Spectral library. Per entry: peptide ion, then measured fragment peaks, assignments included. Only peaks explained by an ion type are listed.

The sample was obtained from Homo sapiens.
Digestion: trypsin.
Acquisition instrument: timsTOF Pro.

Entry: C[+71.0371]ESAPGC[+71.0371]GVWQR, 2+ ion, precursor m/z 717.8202
#1 276.100|74 a2
#2 304.097|138 b2
#3 373.120|222 b3-H2O
#4 444.155|264 b4-H2O
#5 487.235|411 y8^2
#6 588.336|93 y4
#7 645.356|89 y5
#8 876.419|97 y7
#9 973.471|999 y8
#10 1044.504|86 y9
#11 1045.514|87 y9 M+1
#12 1131.544|208 y10
Estimated probability: 99%